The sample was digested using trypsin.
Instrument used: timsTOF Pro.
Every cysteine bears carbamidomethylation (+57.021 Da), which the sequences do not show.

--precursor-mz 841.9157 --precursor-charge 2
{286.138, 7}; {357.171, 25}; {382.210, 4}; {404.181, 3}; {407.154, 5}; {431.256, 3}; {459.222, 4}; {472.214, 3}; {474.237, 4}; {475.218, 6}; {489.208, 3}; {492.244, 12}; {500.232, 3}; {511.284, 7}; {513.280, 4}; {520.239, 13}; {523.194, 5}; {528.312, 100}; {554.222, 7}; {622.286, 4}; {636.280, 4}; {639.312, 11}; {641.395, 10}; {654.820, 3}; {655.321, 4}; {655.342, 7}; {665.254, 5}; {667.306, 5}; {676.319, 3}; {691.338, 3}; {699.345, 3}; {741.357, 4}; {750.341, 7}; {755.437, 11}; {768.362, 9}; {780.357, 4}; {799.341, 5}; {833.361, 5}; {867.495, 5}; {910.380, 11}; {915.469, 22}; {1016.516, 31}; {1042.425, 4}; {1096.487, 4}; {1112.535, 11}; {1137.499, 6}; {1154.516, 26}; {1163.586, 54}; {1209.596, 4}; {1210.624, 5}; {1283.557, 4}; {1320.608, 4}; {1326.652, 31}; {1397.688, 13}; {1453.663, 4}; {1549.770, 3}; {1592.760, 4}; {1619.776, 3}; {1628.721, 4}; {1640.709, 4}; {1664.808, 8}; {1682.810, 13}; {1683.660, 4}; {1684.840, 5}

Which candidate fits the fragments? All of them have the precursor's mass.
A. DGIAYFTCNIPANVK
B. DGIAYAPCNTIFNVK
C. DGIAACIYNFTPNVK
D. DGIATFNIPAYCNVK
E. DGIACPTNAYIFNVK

A, that is, DGIAYFTCNIPANVK.

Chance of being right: 0.99
Peaks accounted for:
- b(3), 286.14
- b(4), 357.17
- PANV internal, 382.21
- y(4), 431.26
- TCNI internal, 489.21
- a(5), 492.24
- y(5)-NH3, 511.28
- b(5), 520.24
- FTCN internal, 523.19
- y(5), 528.31
- a(6), 639.31
- y(6), 641.40
- y(11)-H2O 2+, 654.82
- y(11)-NH3 2+, 655.32
- b(6), 667.31
- y(12) 2+, 699.35
- b(7)-H2O, 750.34
- y(7), 755.44
- b(7), 768.36
- b(8)-H2O, 910.38
- y(8), 915.47
- y(9), 1016.52
- b(9), 1042.43
- b(10)-H2O, 1137.50
- y(10), 1163.59
- y(11), 1326.65
- y(12), 1397.69
- y(14)-H2O, 1549.77
- precursor, 1682.81